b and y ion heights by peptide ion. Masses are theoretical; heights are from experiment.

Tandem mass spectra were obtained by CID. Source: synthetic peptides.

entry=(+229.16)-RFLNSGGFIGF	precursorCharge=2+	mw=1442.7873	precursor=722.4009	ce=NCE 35
mz        rel_int   assignment
=============================
639.861   100       b10++
611.351   87        b9++
554.809   67        b8++
597.303   38        y6
1108.610  26        b8
481.274   14        b7++
961.542   8         b7
646.424   6         b3
760.467   6         b4
1221.694  5         b9
533.340   4         b2
386.271   3         b1
452.764   3         b6++
904.520   3         b6
223.108   2         y2
336.192   2         y3
847.499   2         b5
1278.716  2         b10
424.253   1         b5++

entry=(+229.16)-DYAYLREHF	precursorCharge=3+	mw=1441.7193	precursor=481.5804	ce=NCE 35
mz        rel_int   assignment
=============================
639.327   100       b8++
570.798   43        b7++
432.722   33        y6++
579.298   20        b3
508.260   11        b2
166.086   9         y1
345.197   9         b1
506.277   9         b6++
701.373   8         y5
549.772   7         y8++
742.361   7         b4
588.289   6         y4
864.436   3         y6
303.145   2         y2
351.190   2         y5++
468.240   1         y7++

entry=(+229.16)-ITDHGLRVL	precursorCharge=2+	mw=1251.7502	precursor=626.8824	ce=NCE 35
mz        rel_int   assignment
=============================
694.436   100       y6
559.329   99        b3
511.801   18        b7++
561.335   10        b8++
910.510   7         y8
343.254   5         b1
696.388   5         b4
377.208   4         b5++
433.750   2         b6++
444.302   2         b2
557.377   2         y5
809.463   2         y7
866.493   2         b6
348.698   1         b4++
753.409   1         b5

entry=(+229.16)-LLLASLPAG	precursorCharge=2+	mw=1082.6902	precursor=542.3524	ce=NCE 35
mz        rel_int   assignment
=============================
840.576   100       b6
244.129   57        y3
640.460   4         b4
727.492   4         b5
357.213   2         y4
444.245   2         y5
456.338   1         b2
569.422   1         b3

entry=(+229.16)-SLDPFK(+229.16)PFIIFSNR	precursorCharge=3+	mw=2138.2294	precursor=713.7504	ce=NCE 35
mz        rel_int   assignment
=============================
797.969   100       y11++
545.313   40        b3
993.552   10        y8
573.850   6         b6++
789.434   4         b5
752.452   3         b9++
808.994   3         b10++
675.908   2         y9++
983.066   2         b13++
317.202   1         b1
430.286   1         b2
695.910   1         b8++
749.430   1         y6
882.529   1         b11++

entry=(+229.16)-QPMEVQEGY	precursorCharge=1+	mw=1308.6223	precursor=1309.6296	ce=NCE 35
mz        rel_int   assignment
=============================
1071.534  100       b7
715.365   76        b4
952.408   65        y8
814.433   64        b5
942.492   58        b6
1128.556  37        b8
586.322   14        b3
455.282   3         b2
496.204   2         y4
595.272   2         y5

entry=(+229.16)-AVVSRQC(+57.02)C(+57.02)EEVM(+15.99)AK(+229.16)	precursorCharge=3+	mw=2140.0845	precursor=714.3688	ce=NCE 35
mz        rel_int   assignment
=============================
693.417   100       y4
660.324   2         b9++
724.845   2         b10++
774.379   2         b11++

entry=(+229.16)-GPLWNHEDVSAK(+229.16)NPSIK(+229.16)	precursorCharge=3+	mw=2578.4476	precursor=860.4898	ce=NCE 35
mz        rel_int   assignment
=============================
701.445   100       y9++
954.012   75        b13++
673.445   59        y4
1178.579  39        b8
896.991   31        b12++
376.276   29        y1
787.488   27        y5
823.480   22        y11++
1102.597  22        b16++
949.031   19        y13++
589.793   18        b8++
797.451   16        b5
1046.055  16        b15++
651.911   14        y8++
489.360   13        y2
608.395   13        y7++
683.408   13        b4
758.959   13        y10++
1042.070  12        y14++
1147.139  11        y16++
572.876   10        y6++
892.009   10        y12++
497.328   8         b3
639.327   8         b9++
532.280   7         b7++
934.510   7         b6
1063.552  7         b7
1144.745  7         y6
1302.815  7         y8
576.392   6         y3
1215.782  6         y7
1277.648  6         b9
682.843   5         b10++
1002.539  5         b14++
718.362   4         b11++
1098.613  4         y15++
1364.680  4         b10
1401.883  4         y9
1435.717  4         b11
287.192   2         b1
1516.910  2         y10
384.244   1         b2
467.758   1         b6++

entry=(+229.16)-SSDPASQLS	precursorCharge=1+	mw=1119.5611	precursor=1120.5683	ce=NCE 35
mz        rel_int   assignment
=============================
519.261   100       b3
1015.526  61        b8
902.442   41        b7
687.351   11        b5
774.383   9         b6
602.314   8         y6
404.234   3         b2
616.314   2         b4

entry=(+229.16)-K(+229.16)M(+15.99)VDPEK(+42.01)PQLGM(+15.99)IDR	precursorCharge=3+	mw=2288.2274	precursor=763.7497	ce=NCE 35
mz        rel_int   assignment
=============================
474.783   100       b4++
721.410   38        b8++
1341.683  29        y11
672.883   15        b7++
945.482   10        y8
1058.065  6         b14++
587.831   5         b6++
948.559   5         b4
671.345   4         y11++
1344.760  3         b7
473.245   2         y8++
607.287   2         y5
720.371   2         y6
728.859   2         y12++
785.439   2         b9++
841.981   2         b10++
1115.588  2         y9
417.270   1         b3++
558.298   1         y9++

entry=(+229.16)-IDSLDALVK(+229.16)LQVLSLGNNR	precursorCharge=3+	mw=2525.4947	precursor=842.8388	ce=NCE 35
mz        rel_int   assignment
=============================
877.545   100       y14++
773.426   98        y7
707.440   65        b9++
763.982   44        b10++
934.087   39        b13++
1092.631  34        y18++
458.281   33        b2
1035.118  30        y17++
1176.699  27        b18++
735.951   26        y11++
828.011   24        b11++
660.342   23        y6
1000.553  23        y9
1113.637  21        y10
872.495   18        y8
935.060   18        y15++
957.545   16        b7
977.603   15        b14++
1056.614  13        b8
785.486   11        y12++
460.226   9         y4
844.461   9         b6
343.254   7         b1
573.310   7         y5
991.602   7         y16++
1119.677  7         b17++
1470.895  7         y11
545.313   6         b3
658.397   6         b4
1062.656  5         b16++
1034.145  4         b15++
1413.872  2         b9
1526.956  2         b10
1569.964  2         y12
403.205   1         y3